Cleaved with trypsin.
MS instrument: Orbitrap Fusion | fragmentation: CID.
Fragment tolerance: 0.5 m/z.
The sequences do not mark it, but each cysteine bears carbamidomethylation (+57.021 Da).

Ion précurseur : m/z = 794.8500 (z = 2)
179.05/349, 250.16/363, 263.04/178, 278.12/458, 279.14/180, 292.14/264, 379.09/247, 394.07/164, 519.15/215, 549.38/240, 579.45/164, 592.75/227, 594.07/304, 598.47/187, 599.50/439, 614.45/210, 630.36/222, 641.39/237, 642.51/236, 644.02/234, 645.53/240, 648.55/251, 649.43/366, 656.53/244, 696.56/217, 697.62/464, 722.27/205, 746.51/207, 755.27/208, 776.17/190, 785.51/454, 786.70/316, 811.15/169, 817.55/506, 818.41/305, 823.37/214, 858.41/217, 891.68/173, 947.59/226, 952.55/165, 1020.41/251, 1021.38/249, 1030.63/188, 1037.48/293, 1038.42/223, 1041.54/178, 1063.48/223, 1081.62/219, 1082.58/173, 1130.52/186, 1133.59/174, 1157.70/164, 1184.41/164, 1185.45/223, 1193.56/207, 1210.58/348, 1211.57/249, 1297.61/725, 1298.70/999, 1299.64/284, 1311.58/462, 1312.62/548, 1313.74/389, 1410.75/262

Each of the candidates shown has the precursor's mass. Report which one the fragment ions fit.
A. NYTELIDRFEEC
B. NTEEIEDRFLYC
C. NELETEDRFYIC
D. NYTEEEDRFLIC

Final answer: D, NYTEEEDRFLIC.

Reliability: almost certain, 99%
Assignments: 179.05 y1, 250.16 a2, 278.12 b2, 292.14 y2, 379.09 b3, 592.75 b9++, 649.43 b10++, 656.53 y10++, 785.51 prec-H2O++, 823.37 y6, 952.55 y7, 1020.41 b8-NH3, 1037.48 b8, 1038.42 b8 isotope, 1063.48 y8-H2O, 1081.62 y8, 1082.58 y8 isotope, 1184.41 b9, 1193.56 y9-NH3, 1210.58 y9, 1211.57 y9 isotope, 1297.61 b10, 1311.58 y10, 1410.75 b11